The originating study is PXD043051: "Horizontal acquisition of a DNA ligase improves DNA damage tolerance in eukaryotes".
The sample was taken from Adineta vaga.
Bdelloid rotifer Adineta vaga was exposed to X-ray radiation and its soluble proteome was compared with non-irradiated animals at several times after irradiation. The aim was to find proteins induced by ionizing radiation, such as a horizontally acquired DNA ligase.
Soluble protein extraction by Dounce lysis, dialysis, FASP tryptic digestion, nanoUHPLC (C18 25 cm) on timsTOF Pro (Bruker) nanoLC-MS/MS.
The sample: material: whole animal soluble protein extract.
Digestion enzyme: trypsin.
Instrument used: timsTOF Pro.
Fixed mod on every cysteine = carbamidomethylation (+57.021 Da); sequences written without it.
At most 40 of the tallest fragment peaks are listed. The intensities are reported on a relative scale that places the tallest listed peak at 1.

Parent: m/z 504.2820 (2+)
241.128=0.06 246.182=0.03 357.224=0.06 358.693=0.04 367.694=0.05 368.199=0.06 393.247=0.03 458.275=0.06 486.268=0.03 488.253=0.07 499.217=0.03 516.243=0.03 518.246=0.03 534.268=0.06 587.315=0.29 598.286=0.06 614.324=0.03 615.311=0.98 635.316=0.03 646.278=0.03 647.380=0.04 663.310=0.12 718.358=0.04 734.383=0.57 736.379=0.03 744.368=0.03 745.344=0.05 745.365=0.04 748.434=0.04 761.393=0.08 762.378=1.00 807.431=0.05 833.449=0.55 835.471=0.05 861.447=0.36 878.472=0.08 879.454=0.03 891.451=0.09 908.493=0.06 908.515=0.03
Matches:
1) VTREEFVK, probability 99%
Modifications: none; Molecular formula: C45H74N12O14; Monoisotopic mass: 1006.5447 Da; Share of listed intensity explained: 79%; Bond coverage: 7 of 7; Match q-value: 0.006
Annotation: b6 = 762.378, b5 = 615.311, a6 = 734.383, a7 = 833.449, b7 = 861.447, a5 = 587.315, y7-17 = 891.451, a4 = 458.275, b3 = 357.224, b5-17 = 598.286, y7 = 908.493, y6 = 807.431, internal-TREE = 516.243, b6-18 = 744.368, y2 = 246.182, y3 = 393.247, b4 = 486.268